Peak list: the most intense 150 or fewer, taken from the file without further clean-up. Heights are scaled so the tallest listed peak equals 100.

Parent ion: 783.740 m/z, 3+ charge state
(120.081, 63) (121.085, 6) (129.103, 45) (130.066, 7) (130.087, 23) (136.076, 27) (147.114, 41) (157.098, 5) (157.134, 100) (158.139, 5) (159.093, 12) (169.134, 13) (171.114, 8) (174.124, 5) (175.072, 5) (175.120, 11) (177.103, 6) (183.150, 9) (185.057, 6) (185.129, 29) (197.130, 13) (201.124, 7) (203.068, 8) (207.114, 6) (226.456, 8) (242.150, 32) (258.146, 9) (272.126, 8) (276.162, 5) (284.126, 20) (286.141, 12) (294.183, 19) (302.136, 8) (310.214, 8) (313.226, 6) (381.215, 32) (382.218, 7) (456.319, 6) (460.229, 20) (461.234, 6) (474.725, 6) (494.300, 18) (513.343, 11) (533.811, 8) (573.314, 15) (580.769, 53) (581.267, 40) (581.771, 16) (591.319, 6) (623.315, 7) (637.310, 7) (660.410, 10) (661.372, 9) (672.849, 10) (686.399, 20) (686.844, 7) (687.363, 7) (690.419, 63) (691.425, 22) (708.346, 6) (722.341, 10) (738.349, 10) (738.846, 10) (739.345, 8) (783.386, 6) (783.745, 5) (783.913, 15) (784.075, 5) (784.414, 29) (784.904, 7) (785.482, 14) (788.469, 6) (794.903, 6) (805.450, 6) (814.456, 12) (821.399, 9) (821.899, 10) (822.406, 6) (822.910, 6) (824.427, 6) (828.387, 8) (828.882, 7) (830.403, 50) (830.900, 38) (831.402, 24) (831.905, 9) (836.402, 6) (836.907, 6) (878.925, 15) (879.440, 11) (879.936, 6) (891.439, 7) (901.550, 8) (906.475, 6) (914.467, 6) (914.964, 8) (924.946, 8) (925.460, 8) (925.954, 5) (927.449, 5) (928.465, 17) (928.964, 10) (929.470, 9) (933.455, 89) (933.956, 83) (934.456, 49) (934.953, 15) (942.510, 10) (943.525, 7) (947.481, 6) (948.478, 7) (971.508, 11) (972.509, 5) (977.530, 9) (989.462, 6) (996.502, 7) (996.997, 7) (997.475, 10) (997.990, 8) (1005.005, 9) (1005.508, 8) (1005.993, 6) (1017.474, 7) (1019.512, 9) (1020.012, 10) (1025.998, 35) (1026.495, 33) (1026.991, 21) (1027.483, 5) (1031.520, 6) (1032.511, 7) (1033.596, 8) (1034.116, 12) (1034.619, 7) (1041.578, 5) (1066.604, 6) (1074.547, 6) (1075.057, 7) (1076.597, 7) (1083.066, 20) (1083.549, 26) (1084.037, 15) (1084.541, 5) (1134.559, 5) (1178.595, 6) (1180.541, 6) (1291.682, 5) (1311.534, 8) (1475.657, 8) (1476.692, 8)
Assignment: AIGVDLLNNPDLVATDPVISFK + a potassium ion in place of a proton (+37.956 Da) (site open) - 0.90
Observed mass: 2348.198 Da
Peak labels: imm. F 120.081 | imm. F isotope 121.085 | y1-H2O 129.103 | y1-NH3 130.087 | y1 147.114 | a2 157.134 | a2 isotope 158.139 | b2 185.129 | b3 242.150 | int. GVD 272.126 | y2 294.183 | int. PVI 310.214 | y3 381.215 | y3 isotope 382.218 | y4 494.300 | y6 690.419 | y6 isotope 691.425 | precursor+++ 783.745 | precursor+++ isotope 784.075 | y7 805.450 | y8 906.475 | y17++ 947.481 | y9 977.530 | y18-NH3++ 996.502 | y18-NH3++ isotope 996.997 | y18++ 1005.005 | y18++ isotope 1005.508 | y20-NH3++ 1074.547 | y20-NH3++ isotope 1075.057 | y10 1076.597 | y20++ 1083.066

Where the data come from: The enzyme used for digestion was trypsin. Fragmented by HCD.